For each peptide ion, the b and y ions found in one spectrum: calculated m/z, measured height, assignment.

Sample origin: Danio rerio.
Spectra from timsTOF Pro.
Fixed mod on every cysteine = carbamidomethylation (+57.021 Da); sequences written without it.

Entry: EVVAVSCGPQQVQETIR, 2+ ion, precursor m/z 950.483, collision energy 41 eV
229.1183 39 b2
288.2030 35 y2
328.1867 18 b3
389.2507 55 y3
399.2238 100 b4
498.2922 80 b5
518.2933 61 y4
585.3243 39 b6
646.3519 60 y5
745.3549 26 b7
745.4203 40 y6
802.3763 58 b8
873.4789 15 y7
1001.5374 41 y8
1027.4877 21 b10
1098.5902 34 y9
1155.5463 22 b11
1155.6117 34 y10
1254.6147 21 b12
1315.6423 7 y11
1382.6732 36 b13
1402.6743 25 y12
1501.7428 16 y13

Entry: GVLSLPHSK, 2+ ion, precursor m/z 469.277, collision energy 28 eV
357.2133 36 b4
371.2037 86 y3
468.2565 100 y4
567.3501 24 b6
581.3406 29 y5
668.3726 50 y6
704.4090 8 b7
781.4567 26 y7
791.4410 14 b8

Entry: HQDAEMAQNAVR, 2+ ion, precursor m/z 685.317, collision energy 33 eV
266.1248 92 b2
345.2245 52 y3
381.1517 42 b3
452.1888 12 b4
459.2674 51 y4
581.2314 38 b5
587.3260 63 y5
658.3631 82 y6
712.2719 30 b6
783.3090 41 b7
789.4036 37 y7
911.3676 34 b8
918.4462 100 y8
989.4833 63 y9
1025.4105 32 b9
1096.4476 49 b10
1104.5103 59 y10
1195.5160 34 b11

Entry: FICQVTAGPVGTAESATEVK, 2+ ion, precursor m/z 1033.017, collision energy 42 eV
375.2238 56 y3
421.1904 50 b3
476.2715 68 y4
547.3086 15 y5
549.2490 85 b4
634.3406 100 y6
648.3174 48 b5
749.3651 35 b6
763.3832 32 y7
820.4022 71 b7
834.4203 16 y8
877.4236 66 b8
935.4680 42 y9
992.4895 69 y10
1073.5448 18 b10
1188.6107 35 y12
1316.6692 21 y14
1417.7169 15 y15